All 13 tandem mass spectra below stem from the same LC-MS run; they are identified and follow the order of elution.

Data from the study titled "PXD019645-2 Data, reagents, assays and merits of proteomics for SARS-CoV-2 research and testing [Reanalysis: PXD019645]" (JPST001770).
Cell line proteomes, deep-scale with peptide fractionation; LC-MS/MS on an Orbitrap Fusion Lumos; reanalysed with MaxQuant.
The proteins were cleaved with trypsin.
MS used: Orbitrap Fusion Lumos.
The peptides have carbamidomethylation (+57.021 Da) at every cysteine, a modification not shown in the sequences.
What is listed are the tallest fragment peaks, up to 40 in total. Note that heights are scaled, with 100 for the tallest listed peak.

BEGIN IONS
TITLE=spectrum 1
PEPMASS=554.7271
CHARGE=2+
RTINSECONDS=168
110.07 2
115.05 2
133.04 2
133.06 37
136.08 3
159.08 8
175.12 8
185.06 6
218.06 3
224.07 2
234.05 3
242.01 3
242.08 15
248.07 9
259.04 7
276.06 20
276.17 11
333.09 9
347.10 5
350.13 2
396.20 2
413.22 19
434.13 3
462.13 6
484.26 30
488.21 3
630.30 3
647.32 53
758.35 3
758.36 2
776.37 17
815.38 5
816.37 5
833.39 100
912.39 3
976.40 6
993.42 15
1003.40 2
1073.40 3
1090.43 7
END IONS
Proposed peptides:
* DCGEYAHTR, probability 99%
Elemental formula: C44H65N15O17S
Mass error: -0.6 ppm
Precursor neutral mass: 1107.440 Da
Residues whose order the peaks leave open: none
Ion assignments:
ion	m/z
H immonium	110.07
C(cam) immonium	133.04
Y immonium	136.08
y1	175.12
internal-CG	218.06
a2	248.07
b2	276.06
y2	276.17
b3	333.09
internal-CGE	347.10
internal-GEY	350.13
y3-NH3	396.20
y3	413.22
a4	434.13
b4	462.13
y4	484.26
y8-H2O²⁺	488.21
y5-NH3	630.30
y5	647.32
y6-H2O	758.36
y6	776.37
y7-H2O	815.38
y7-NH3	816.37
y7	833.39
y8-NH3	976.40
y8	993.42

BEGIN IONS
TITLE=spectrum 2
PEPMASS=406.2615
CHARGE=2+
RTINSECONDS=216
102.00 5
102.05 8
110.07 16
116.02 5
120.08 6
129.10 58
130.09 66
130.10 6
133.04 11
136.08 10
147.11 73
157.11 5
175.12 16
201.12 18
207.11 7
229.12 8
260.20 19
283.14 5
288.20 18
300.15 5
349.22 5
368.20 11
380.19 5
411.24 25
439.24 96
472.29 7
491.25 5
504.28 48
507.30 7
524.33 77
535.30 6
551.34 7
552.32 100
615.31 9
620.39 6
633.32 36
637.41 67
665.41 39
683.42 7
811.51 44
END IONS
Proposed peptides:
* RPNAILK, probability 95%
Elemental formula: C36H66N12O9
Mass error: +1.1 ppm
Precursor neutral mass: 810.508 Da
Residues whose order the peaks leave open: R1-N3
Ion assignments:
ion	m/z
y1-H2O	129.10
y1-NH3	130.09
y1	147.11
y2	260.20
internal-PNA	283.14
b3	368.20
a4	411.24
b4	439.24
a5	524.33
b5-NH3	535.30
b5	552.32
a6	637.41
b6	665.41
precursor	811.51

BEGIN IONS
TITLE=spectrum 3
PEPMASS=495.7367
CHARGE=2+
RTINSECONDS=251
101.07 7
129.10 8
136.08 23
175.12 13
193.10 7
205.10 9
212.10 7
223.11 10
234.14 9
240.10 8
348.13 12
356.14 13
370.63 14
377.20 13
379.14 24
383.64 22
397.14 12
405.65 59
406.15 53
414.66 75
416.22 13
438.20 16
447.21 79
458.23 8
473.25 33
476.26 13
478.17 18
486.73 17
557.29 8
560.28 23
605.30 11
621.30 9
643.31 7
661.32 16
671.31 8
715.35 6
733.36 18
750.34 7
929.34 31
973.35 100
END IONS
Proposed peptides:
* QEQEVAMR, probability 90%
Elemental formula: C39H67N13O15S
Mass error: -1.2 ppm
Precursor neutral mass: 989.459 Da
Residues whose order the peaks leave open: Q1-E2, A6-M7
Ion assignments:
ion	m/z
a1	101.07
y1	175.12
b2-H2O	240.10
y3	377.20
y4	476.26
precursor-H2O²⁺	486.73
y5	605.30
y6-H2O	715.35
y6	733.36

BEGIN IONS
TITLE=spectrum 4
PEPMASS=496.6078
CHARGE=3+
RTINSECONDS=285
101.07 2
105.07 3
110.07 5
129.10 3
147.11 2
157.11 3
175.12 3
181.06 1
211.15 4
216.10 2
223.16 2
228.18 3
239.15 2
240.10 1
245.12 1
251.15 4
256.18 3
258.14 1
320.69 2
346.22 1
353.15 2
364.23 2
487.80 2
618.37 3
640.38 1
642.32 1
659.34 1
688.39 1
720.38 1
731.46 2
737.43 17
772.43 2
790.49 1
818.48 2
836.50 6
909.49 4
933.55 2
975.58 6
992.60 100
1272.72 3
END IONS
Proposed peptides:
* SQHLLHLQQQQK, probability 90%
Elemental formula: C64H106N22O19
Mass error: +0.7 ppm
Precursor neutral mass: 1486.802 Da
Residues whose order the peaks leave open: S1-Q2
Ion assignments:
ion	m/z
Q immonium	101.07
H immonium	110.07
y1-H2O	129.10
y1	147.11
b2	216.10
y2-NH3	258.14
b3	353.15
y5-NH3	642.32
y5	659.34
y6	772.43
y7	909.49
y10	1272.72

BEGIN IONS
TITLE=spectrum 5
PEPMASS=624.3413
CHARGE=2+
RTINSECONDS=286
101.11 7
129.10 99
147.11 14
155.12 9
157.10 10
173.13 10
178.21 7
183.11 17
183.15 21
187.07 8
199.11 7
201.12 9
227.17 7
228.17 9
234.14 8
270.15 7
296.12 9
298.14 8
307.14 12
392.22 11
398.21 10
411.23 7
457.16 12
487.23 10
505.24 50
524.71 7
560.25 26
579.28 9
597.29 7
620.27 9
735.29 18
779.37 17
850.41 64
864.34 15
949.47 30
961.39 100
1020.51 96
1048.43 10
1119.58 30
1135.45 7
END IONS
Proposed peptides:
* KVAVACNLSGTK, probability 99%
Elemental formula: C52H94N16O17S
Mass error: -1.8 ppm
Precursor neutral mass: 1246.668 Da
Residues whose order the peaks leave open: C6-L8, S9-T11
Ion assignments:
ion	m/z
a1	101.11
y1-H2O	129.10
y1	147.11
b2	228.17
y4	392.22
y7	779.37
y8	850.41
y9	949.47
y10	1020.51
y11	1119.58

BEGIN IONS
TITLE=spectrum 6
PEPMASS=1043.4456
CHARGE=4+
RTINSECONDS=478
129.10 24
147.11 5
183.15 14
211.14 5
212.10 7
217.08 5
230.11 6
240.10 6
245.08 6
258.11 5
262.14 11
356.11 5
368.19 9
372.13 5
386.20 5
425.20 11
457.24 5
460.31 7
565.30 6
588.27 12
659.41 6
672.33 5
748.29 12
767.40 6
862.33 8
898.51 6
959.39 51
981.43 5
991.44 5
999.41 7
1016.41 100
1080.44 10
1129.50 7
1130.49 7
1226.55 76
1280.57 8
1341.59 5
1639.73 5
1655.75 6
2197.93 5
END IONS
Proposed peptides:
* QEKPVNGEDKGDSGVDTQNSEGNADEEDPLGPNCYYDK, probability 90%
Elemental formula: C170H256N48O73S
Mass error: +0.4 ppm
Precursor neutral mass: 4169.753 Da
Residues whose order the peaks leave open: Q1-E2, P4-D16, T17-D28, N33-C34
Ion assignments:
ion	m/z
y1-H2O	129.10
y1	147.11
internal-PL-CO	183.15
internal-PL	211.14
internal-PN	212.10
internal-DT	217.08
a2	230.11
b2-H2O	240.10
internal-ED	245.08
b2	258.11
y2	262.14
b3-H2O	368.19
internal-PNC	372.13
b3	386.20
y3	425.20
b5-NH3	565.30
y4	588.27
y6	862.33
y7	959.39
b19-NH3²⁺	991.44
y8	1016.41
y9	1129.50
y10	1226.55
b12-NH3	1280.57
b16	1655.75
b21-NH3	2197.93

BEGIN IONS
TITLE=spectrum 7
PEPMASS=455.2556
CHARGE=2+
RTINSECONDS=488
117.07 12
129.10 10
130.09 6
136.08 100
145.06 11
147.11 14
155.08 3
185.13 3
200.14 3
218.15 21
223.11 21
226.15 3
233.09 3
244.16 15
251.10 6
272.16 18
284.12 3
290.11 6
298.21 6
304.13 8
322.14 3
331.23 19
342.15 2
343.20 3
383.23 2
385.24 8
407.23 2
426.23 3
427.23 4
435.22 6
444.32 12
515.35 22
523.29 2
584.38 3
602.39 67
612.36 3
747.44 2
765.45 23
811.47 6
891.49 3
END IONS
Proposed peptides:
* GSYSALLAK, probability 99%
Elemental formula: C41H68N10O13
Mass error: -0.1 ppm
Precursor neutral mass: 908.497 Da
Residues whose order the peaks leave open: G1-S2
Ion assignments:
ion	m/z
a2	117.07
y1-H2O	129.10
y1-NH3	130.09
Y immonium	136.08
b2	145.06
y1	147.11
internal-AL	185.13
y2-H2O	200.14
y2	218.15
internal-SY-CO	223.11
internal-SY-H2O	233.09
internal-SY	251.10
internal-SAL	272.16
b3-H2O	290.11
internal-ALL	298.21
internal-YSA-H2O	304.13
internal-YSA	322.14
y3	331.23
y7²⁺	383.23
internal-SALL	385.24
internal-YSAL	435.22
y4	444.32
y5	515.35
y6-H2O	584.38
y6	602.39
y7-H2O	747.44
y7	765.45

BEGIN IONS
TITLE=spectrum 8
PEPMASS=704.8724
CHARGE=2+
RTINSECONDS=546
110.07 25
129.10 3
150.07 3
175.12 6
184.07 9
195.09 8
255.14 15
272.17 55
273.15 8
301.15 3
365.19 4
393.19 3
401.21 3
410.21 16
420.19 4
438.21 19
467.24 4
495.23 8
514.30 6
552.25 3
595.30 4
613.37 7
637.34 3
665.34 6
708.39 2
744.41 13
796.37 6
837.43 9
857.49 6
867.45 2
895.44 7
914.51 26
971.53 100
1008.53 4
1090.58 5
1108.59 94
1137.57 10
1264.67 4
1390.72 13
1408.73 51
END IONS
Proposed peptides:
* GSGVHGGLMVLEPR, probability 99%
Elemental formula: C60H101N19O18S
Mass error: +0.7 ppm
Precursor neutral mass: 1407.730 Da
Residues whose order the peaks leave open: G1-S2, G3-V4
Ion assignments:
ion	m/z
H immonium	110.07
y1	175.12
b3-H2O	184.07
internal-HG	195.09
y2-NH3	255.14
y2	272.17
b4	301.15
internal-HGGL	365.19
y3	401.21
a5	410.21
b5-H2O	420.19
b5	438.21
a6	467.24
b6	495.23
y4	514.30
b7	552.25
y5	613.37
a8	637.34
b8	665.34
y6	744.41
b9	796.37
y7	857.49
a10	867.45
b10	895.44
y8	914.51
y9	971.53
b11	1008.53
y10-H2O	1090.58
y10	1108.59
b12	1137.57
y12	1264.67
precursor	1408.73

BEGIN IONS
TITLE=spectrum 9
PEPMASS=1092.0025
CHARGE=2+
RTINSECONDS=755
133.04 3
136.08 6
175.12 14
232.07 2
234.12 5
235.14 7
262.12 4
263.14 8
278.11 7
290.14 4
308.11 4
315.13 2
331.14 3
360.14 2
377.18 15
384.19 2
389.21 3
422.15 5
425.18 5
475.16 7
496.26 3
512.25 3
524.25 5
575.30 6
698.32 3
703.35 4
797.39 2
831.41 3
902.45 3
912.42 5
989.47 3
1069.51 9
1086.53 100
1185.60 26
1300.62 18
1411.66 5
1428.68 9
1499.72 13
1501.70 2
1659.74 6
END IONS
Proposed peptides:
* VYNFCAQDVPSAQQWVDR, probability 99%
Elemental formula: C96H139N27O30S
Mass error: +0.1 ppm
Precursor neutral mass: 2181.990 Da
Residues whose order the peaks leave open: V1-Y2
Ion assignments:
ion	m/z
C(cam) immonium	133.04
Y immonium	136.08
y1	175.12
internal-CA	232.07
internal-NF-CO	234.12
a2	235.14
internal-NF	262.12
b2	263.14
internal-YN	278.11
y2	290.14
internal-FC	308.11
internal-AQD	315.13
internal-CAQ	360.14
b3	377.18
y3	389.21
internal-NFC	422.15
internal-YNF	425.18
internal-CAQD	475.16
a4	496.26
internal-PSAQQ	512.25
b4	524.25
y4	575.30
internal-PSAQQW	698.32
y5	703.35
y6	831.41
y7	902.45
y8	989.47
y9-NH3	1069.51
y9	1086.53
y10	1185.60
y11	1300.62
y12-NH3	1411.66
y12	1428.68
y13	1499.72
y14	1659.74

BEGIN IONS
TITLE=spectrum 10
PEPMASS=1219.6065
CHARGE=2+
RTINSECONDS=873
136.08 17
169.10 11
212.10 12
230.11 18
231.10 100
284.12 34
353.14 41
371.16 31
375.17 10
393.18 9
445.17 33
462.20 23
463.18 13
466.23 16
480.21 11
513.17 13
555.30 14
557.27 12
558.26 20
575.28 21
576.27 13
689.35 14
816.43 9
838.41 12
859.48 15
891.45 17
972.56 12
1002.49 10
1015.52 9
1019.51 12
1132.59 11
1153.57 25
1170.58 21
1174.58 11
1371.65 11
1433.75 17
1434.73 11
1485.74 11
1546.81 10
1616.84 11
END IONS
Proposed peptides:
* QTYSIIQGAAHPALLCPADSIPD, probability 90%
Elemental formula: C107H168N28O35S
Mass error: +1.5 ppm
Precursor neutral mass: 2437.198 Da
Residues whose order the peaks leave open: Q1-T2, I5-G8, A9-H11, P12-I21, P22-D23
Ion assignments:
ion	m/z
Y immonium	136.08
internal-PA	169.10
b2-H2O	212.10
b2	230.11
y2	231.10
internal-PAD	284.12
internal-PADS	371.16
b3-H2O	375.17
b3	393.18
b4-H2O	462.20
b4-NH3	463.18
b4	480.21
internal-PALLC	555.30
b5-H2O	575.28
b5-NH3	576.27
b6-NH3	689.35
b7-H2O	816.43
b8	891.45
b10-H2O	1015.52
b11-NH3	1153.57
b11	1170.58
b14-H2O	1433.75
b14-NH3	1434.73

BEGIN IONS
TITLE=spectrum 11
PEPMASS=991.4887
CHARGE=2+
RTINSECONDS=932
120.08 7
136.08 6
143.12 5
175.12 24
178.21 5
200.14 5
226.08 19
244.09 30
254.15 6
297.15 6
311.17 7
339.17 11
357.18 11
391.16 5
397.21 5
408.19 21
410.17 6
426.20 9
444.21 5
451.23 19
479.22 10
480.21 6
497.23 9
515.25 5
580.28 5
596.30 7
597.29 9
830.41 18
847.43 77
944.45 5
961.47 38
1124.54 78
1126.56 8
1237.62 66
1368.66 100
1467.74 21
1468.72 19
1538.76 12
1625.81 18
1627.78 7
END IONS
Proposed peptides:
* ENLSAVMLYNPGLEFER, probability 99%
Elemental formula: C88H136N22O28S
Mass error: +0.7 ppm
Precursor neutral mass: 1980.963 Da
Residues whose order the peaks leave open: E1-N2, P11-L13, F15-E16
Ion assignments:
ion	m/z
F immonium	120.08
Y immonium	136.08
y1	175.12
b2-H2O	226.08
b2	244.09
b3-H2O	339.17
b3	357.18
b4-H2O	426.20
b4	444.21
y3	451.23
b5-H2O	497.23
b5	515.25
y4	580.28
b6-H2O	596.30
b6-NH3	597.29
y7-NH3	830.41
y7	847.43
y8-NH3	944.45
y8	961.47
y9	1124.54
y10	1237.62
y11	1368.66
y12	1467.74
y13	1538.76
y14	1625.81

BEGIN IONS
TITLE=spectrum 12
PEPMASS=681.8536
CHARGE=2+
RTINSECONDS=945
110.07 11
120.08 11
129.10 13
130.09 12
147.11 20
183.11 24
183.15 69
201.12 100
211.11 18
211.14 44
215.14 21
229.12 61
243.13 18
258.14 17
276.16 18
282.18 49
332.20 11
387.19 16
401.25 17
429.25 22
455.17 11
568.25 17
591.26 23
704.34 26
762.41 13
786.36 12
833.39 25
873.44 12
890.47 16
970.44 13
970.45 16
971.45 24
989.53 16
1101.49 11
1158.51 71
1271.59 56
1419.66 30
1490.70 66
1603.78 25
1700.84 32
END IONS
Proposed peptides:
* ELMVQLEELMK, probability 90%
Elemental formula: C59H103N13O19S2
Mass error: -0.6 ppm
Precursor neutral mass: 1361.693 Da
Residues whose order the peaks leave open: E1-L2, L6-M10
Ion assignments:
ion	m/z
y1-H2O	129.10
y1-NH3	130.09
y1	147.11
a2	215.14
b2	243.13
y6	762.41
y7-NH3	873.44
y7	890.47
y8	989.53

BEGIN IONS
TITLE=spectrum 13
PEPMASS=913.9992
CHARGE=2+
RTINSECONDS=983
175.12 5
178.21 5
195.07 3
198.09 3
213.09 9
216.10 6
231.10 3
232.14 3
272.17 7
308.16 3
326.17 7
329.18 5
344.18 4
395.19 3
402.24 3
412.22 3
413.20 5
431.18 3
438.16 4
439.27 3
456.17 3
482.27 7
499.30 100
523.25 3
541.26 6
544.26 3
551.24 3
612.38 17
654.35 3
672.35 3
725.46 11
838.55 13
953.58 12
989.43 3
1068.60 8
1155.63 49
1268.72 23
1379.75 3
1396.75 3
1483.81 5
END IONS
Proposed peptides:
* ETLSQISDDLLIPGLGR, probability 99%
Elemental formula: C79H135N21O28
Mass error: +2.9 ppm
Precursor neutral mass: 1825.984 Da
Residues whose order the peaks leave open: E1-T2, S4-Q5, G14-L15
Ion assignments:
ion	m/z
y1	175.12
internal-SQ-H2O	198.09
b2-H2O	213.09
internal-SQ	216.10
b2	231.10
y2	232.14
b3-H2O	326.17
internal-LSQ	329.18
b3	344.18
y4	402.24
b4-H2O	413.20
internal-ISDD	431.18
y5-NH3	482.27
y5	499.30
b5-H2O	541.26
y6	612.38
b6-H2O	654.35
b6	672.35
y7	725.46
y8	838.55
y9	953.58
b9	989.43
y10	1068.60
y11	1155.63
y12	1268.72
y13-NH3	1379.75
y14	1483.81